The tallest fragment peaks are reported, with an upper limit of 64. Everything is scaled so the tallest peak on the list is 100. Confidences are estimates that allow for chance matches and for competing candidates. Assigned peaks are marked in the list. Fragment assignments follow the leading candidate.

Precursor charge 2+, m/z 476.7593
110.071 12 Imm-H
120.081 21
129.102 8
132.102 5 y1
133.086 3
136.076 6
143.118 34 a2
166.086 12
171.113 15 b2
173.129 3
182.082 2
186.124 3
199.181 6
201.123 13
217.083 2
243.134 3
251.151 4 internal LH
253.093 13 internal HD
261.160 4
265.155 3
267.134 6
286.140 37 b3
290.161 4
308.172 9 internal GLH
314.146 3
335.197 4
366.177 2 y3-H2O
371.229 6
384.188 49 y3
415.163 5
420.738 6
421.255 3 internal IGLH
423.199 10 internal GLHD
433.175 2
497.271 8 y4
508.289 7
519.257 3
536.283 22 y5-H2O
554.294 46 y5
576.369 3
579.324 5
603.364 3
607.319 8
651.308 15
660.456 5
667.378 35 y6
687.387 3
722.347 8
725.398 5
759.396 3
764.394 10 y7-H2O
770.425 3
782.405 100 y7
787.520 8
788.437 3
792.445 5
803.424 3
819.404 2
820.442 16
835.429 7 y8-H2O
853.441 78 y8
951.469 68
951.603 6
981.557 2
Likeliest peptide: VADIGLHDL (99%)
Formula: C42H69N11O14
Error: +1.6 ppm
Bonds covered: 7 of 8
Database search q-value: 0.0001
Source protein: ATP-binding cassette sub-family C member 3 (ABCC3, O15438)
Organism: Homo sapiens
Observed mass: 951.504 Da

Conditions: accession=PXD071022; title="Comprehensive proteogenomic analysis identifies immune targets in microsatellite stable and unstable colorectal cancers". Taxon: Homo sapiens. Sample conditions: material: primary tumor tissue (colon); clinical group: colorectal adenocarcinoma; extract: HLA class I peptides (W6/32 immunoprecipitation). The experiment did not involve protease digestion of the sample. Instrument of acquisition: Orbitrap Ascend.